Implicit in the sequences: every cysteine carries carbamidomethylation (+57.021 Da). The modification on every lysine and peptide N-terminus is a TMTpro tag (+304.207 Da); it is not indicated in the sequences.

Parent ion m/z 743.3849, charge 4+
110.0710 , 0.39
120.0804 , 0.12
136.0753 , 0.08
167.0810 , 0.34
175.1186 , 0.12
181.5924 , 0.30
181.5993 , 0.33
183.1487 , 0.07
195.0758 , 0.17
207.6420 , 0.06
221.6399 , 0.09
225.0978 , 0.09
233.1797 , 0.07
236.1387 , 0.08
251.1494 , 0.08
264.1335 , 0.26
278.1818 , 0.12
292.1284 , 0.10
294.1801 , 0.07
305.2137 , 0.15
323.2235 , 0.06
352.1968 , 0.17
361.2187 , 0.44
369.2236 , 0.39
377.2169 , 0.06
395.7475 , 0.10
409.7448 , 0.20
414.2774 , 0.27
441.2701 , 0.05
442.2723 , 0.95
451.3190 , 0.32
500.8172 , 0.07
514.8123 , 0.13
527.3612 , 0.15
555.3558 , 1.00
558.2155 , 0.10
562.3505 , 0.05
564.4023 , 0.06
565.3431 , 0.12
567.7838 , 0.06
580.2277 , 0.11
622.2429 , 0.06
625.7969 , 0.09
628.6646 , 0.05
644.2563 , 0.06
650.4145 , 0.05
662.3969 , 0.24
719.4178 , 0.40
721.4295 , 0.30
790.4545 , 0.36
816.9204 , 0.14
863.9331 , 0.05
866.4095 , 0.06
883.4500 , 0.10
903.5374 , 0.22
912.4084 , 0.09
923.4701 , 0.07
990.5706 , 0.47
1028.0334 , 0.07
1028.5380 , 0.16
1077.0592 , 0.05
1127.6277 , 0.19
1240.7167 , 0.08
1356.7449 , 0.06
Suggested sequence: HLPS[Phospho]PPLTQEMDLHSIAGPPVPPR (very high, 99%)
PTMs: phosphorylation on S4 | Cleavages seen: 13 of 23 | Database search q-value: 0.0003 | Taxon: Mus musculus | Neutral mass: 2969.510 Da
Fragment ions: 175.1186 [y(1) +R], 369.2236 [y(3) +PP], 565.3431 [y(5) +PV], 662.3969 [y(6) +P], 719.4178 [y(7) +G], 790.4545 [y(8) +A], 903.5374 [y(9) +I], 990.5706 [y(10) +S], 1127.6277 [y(11) +H], 1240.7167 [y(12) +L], 1028.0334 [y(19)^2], 442.2723 [b(1) +H], 221.6399 [b(1)^2], 555.3558 [b(2) +L], 278.1818 [b(2)^2], 352.1968 [y(3)-NH3], 863.9331 [y(16)-NH3^2], 721.4295 [b(4)-H3PO4], 361.2187 [b(4)-H3PO4^2], 409.7448 [b(5)-H3PO4^2], 514.8123 [b(7)-H3PO4^2], 816.9204 [b(12)-H3PO4^2], 414.2774 [a(1)], 527.3612 [a(2)], 225.0978 [HS internal], 251.1494 [LH internal], 294.1801 [PPV internal], 110.0710 [H immonium], 305.2137 [tag ion], 1028.5380 [y(19)^2+i]

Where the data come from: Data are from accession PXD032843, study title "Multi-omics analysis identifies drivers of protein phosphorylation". The sample analysed here came from Mus musculus. Enzyme used for proteolysis: trypsin. Fragmentation technique: HCD.